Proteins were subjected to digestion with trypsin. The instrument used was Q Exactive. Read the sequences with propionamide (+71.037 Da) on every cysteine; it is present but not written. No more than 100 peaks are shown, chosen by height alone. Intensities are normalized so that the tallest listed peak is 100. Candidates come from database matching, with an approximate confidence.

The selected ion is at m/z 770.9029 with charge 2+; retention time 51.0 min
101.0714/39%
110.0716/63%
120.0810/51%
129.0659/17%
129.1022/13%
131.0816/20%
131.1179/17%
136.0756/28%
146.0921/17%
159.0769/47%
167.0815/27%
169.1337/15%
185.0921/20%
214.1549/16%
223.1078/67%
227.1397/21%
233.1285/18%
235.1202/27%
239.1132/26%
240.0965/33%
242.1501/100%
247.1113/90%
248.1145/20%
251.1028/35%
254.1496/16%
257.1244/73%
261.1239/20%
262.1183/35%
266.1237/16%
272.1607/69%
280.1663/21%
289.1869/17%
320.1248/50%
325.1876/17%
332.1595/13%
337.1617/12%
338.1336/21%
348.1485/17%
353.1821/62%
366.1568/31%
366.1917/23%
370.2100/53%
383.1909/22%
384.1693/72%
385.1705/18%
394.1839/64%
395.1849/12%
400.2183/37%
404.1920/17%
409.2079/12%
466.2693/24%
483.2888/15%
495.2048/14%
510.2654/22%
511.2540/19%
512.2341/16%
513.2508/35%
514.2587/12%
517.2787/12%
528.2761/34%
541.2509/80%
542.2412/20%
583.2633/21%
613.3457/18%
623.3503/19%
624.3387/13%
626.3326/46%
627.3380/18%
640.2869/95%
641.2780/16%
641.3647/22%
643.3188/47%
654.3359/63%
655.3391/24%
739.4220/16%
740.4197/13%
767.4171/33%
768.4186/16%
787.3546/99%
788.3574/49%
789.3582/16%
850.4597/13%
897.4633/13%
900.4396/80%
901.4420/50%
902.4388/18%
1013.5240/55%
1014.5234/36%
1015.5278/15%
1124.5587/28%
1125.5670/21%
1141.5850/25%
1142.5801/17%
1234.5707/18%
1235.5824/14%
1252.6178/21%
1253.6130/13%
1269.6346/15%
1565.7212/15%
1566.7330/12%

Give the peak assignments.
247.1113 is y2, 384.1693 is y3, 512.2341 is y4, 583.2633 is y5, 640.2869 is y6, 787.3546 is y7, 394.1839 is y7^2, 900.4396 is y8, 1013.5240 is y9, 1141.5850 is y10, 1269.6346 is y11, 159.0769 is b2, 272.1607 is b3, 400.2183 is b4, 528.2761 is b5, 641.3647 is b6, 366.1568 is y3-18, 495.2048 is y4-17, 1124.5587 is y10-17, 1252.6178 is y11-17, 254.1496 is b3-18, 383.1909 is b4-17, 510.2654 is b5-18, 511.2540 is b5-17, 623.3503 is b6-18, 624.3387 is b6-17, 131.0816 is a2, 129.0659 is internal GA, 214.1549 is internal IQ-28, 235.1202 is internal HP, 242.1501 is internal IQ, 257.1244 is internal QQ, 266.1237 is internal QH, 337.1617 is internal AQH, 370.2100 is internal IQQ, 404.1920 is internal FGAQ, 483.2888 is internal IQQL, 101.0714 is immonium Q, 110.0716 is immonium H, 120.0810 is immonium F, 248.1145 is y2 iso1, 385.1705 is y3 iso1, 788.3574 is y7 iso1, 789.3582 is y7 iso2, 901.4420 is y8 iso1, 902.4388 is y8 iso2, 1014.5234 is y9 iso1, 1015.5278 is y9 iso2, 1125.5670 is y10-17 iso1, 1142.5801 is y10 iso1, 1253.6130 is y11-17 iso1

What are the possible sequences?
SAIQQLLFGAQHPM
Reliability: 0.99

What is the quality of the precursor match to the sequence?
Calc. m/z 770.9007, error +2.9 ppm.

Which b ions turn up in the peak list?
b2, b3, b4, b5 and b6.